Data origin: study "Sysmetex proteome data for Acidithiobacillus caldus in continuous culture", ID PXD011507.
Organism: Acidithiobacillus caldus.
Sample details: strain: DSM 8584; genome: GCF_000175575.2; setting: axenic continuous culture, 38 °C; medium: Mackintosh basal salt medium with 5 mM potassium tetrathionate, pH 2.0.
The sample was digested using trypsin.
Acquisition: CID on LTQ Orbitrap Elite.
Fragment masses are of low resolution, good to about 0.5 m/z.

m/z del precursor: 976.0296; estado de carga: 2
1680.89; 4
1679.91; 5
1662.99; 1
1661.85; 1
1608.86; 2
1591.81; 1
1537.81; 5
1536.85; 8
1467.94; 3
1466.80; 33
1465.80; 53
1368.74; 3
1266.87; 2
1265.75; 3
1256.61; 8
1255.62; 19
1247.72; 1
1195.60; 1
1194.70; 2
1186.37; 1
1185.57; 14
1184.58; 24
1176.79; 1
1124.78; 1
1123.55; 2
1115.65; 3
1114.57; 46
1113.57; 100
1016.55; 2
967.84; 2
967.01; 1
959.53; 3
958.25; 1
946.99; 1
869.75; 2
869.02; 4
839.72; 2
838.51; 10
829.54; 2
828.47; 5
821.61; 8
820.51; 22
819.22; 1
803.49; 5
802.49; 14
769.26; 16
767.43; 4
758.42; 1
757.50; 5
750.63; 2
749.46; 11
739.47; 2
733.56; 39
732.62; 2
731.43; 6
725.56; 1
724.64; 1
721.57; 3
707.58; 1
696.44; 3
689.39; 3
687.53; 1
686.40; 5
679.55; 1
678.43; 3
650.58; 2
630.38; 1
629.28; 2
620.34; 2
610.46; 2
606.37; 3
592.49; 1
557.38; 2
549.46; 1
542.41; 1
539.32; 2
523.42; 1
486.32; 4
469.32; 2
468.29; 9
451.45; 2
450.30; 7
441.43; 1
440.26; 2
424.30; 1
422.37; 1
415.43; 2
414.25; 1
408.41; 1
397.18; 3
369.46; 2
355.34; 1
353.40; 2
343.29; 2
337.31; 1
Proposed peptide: TLTVAPIAAPGMAAGSQAAPR
Assignment confidence: 99%
Modified residues: none
Formula: C84H143N25O26S
Precursor mass error: +4.6 ppm
Explained intensity: 81%
From protein: Uncharacterized protein (BAE27_11745, A0A1E7YKJ9)
Protein's organism: Acidithiobacillus caldus
Observed mass: 1950.045 Da
Stretches of unproven order: T1-L2, T3-V4, S16-Q17, P20-R21
Ion assignments: 468.29 [b5-H2O], 469.32 [b5-H2O M+1], 486.32 [b5], 629.28 [y6], 678.43 [b7-H2O], 679.55 [b7-H2O M+1], 686.40 [y7], 687.53 [y7 M+1], 696.44 [b7], 733.56 [y16^2], 749.46 [b8-H2O], 750.63 [b8-H2O M+1], 757.50 [y8], 758.42 [y8 M+1], 767.43 [b8], 769.26 [y17^2], 820.51 [b9-H2O], 821.61 [b9-H2O M+1], 828.47 [y9], 829.54 [y9 M+1], 838.51 [b9], 869.02 [y19^2], 959.53 [y10], 1016.55 [y11], 1113.57 [y12], 1114.57 [y12 M+1], 1184.58 [y13], 1185.57 [y13 M+1], 1255.62 [y14], 1256.61 [y14 M+1], 1265.75 [b14], 1266.87 [b14 M+1], 1368.74 [y15], 1465.80 [y16], 1466.80 [y16 M+1], 1536.85 [y17], 1537.81 [b17], 1679.91 [b19], 1680.89 [b19 M+1]